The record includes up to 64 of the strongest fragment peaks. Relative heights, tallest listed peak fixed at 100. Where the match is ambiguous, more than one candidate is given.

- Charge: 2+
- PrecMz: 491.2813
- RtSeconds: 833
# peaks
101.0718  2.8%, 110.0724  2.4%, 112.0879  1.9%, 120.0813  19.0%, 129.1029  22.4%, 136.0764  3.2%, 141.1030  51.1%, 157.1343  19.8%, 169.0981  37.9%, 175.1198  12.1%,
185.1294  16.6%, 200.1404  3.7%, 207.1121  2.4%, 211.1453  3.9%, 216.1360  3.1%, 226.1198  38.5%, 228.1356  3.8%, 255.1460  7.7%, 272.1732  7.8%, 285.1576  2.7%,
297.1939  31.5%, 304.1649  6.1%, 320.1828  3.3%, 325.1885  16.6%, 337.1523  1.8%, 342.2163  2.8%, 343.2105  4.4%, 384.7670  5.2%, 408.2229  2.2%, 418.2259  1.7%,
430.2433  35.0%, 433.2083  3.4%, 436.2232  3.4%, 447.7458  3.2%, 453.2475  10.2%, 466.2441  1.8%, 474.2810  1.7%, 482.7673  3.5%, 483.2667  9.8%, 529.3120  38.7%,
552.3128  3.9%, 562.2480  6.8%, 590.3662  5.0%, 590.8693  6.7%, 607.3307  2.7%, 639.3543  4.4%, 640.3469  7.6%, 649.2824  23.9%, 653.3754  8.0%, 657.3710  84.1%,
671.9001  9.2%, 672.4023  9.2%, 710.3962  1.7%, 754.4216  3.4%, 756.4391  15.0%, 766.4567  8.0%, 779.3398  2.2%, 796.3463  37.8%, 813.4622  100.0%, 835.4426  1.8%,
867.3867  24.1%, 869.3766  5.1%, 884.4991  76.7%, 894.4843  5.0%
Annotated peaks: y(1)+ at 175.1198, y(2)+ at 272.1732, y(3)+ at 343.2105, y(4)+ at 430.2433, y(5)+ at 529.3120, y(6)+ at 657.3710, y(7)+ at 756.4391, y(8)+ at 813.4622, y(9)+ at 884.4991, b(2)+ at 169.0981, b(3)+ at 226.1198, b(4)+ at 325.1885, b(5)+ at 453.2475, b(6)+ at 552.3128, b(7)+ at 639.3543, y(2)-NH3+ at 255.1460, y(6)-NH3+ at 640.3469, y(6)-H2O++ at 320.1828, b(5)-NH3+ at 436.2232, a(2)+ at 141.1030, a(4)+ at 297.1939, p-NH3++ at 482.7673, internal-VQ-CO at 200.1404, internal-VQ at 228.1356, internal-GVQ at 285.1576, imm Q at 101.0718, imm R-NH3 at 112.0879
Leading candidate: PAGVQVSAPR
Posterior probability: 99%
Modifications: none
Explained intensity: 67%
Cleavages seen: 9 of 9
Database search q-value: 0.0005
From protein: PSP1 C-terminal domain protein (DEACI_0501, A0A8S0XUY7)
Organism: Acididesulfobacillus acetoxydans
Observed mass: 980.548 Da

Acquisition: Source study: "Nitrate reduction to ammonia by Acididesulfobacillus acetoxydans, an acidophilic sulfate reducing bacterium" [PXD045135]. Species sampled: Acididesulfobacillus acetoxydans. The sample: strain: DSM 29876; material: cells; medium: anoxic basal medium with glycerol and yeast extract; time: mid-exponential phase; treatment: sulfate as electron acceptor (20 mM sulfate). Peptides were generated by digestion with trypsin. Spectra from Orbitrap Exploris 480, fragmentation method HCD.